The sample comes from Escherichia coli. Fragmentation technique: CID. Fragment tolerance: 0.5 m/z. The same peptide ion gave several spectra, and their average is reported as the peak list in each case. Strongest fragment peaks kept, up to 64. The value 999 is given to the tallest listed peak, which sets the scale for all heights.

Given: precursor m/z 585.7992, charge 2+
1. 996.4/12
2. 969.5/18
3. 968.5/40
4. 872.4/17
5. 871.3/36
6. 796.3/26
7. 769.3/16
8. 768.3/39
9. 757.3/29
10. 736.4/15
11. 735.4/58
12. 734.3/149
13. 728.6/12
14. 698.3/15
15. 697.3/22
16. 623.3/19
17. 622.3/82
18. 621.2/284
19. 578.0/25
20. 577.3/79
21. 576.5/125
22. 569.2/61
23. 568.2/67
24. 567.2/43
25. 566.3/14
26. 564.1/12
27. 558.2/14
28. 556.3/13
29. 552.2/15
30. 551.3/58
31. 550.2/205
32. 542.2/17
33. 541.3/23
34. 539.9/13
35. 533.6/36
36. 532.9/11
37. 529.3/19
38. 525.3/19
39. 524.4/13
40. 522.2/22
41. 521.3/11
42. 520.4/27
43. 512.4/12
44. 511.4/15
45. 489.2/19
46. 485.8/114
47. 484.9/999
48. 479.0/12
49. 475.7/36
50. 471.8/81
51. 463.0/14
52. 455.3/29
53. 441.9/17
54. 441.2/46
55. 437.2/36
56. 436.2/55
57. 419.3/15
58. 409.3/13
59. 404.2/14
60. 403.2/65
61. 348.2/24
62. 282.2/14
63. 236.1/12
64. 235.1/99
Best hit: MAPHIAFPMR
Probability correct: 0.99
Modified residues: none
Molecular formula: C53H83N15O11S2
Theoretical neutral mass: 1169.5838 Da
Intensity explained: 59%
Protein match: Aerobic glycerol-3-phosphate dehydrogenase (glpD, P13035)
Protein positions: 77-86
Organism: Escherichia coli
Residues the ladder does not order: I5-F7, P8-R10
Fragment annotation:
1. 996.4/12 ?
2. 969.5/18 ?
3. 968.5/40 ?
4. 872.4/17 y7+ isotope
5. 871.3/36 y7+
6. 796.3/26 ?
7. 769.3/16 b7+ isotope
8. 768.3/39 b7+
9. 757.3/29 ?
10. 736.4/15 ?
11. 735.4/58 y6+ isotope
12. 734.3/149 y6+
13. 728.6/12 ?
14. 698.3/15 ?
15. 697.3/22 ?
16. 623.3/19 ?
17. 622.3/82 ?
18. 621.2/284 y5+ or b6+
19. 578.0/25 ?
20. 577.3/79 ?
21. 576.5/125 prec-H2O++
22. 569.2/61 ?
23. 568.2/67 ?
24. 567.2/43 ?
25. 566.3/14 ?
26. 564.1/12 ?
27. 558.2/14 ?
28. 556.3/13 ?
29. 552.2/15 ?
30. 551.3/58 ?
31. 550.2/205 y4+ or b5+
32. 542.2/17 ?
33. 541.3/23 ?
34. 539.9/13 ?
35. 533.6/36 ?
36. 532.9/11 ?
37. 529.3/19 ?
38. 525.3/19 ?
39. 524.4/13 ?
40. 522.2/22 a5+
41. 521.3/11 ?
42. 520.4/27 y9++
43. 512.4/12 ?
44. 511.4/15 ?
45. 489.2/19 ?
46. 485.8/114 ?
47. 484.9/999 y8++
48. 479.0/12 ?
49. 475.7/36 ?
50. 471.8/81 ?
51. 463.0/14 ?
52. 455.3/29 ?
53. 441.9/17 ?
54. 441.2/46 ?
55. 437.2/36 ?
56. 436.2/55 y7++
57. 419.3/15 ?
58. 409.3/13 ?
59. 404.2/14 y3+ isotope
60. 403.2/65 y3+
61. 348.2/24 ?
62. 282.2/14 ?
63. 236.1/12 ?
64. 235.1/99 ?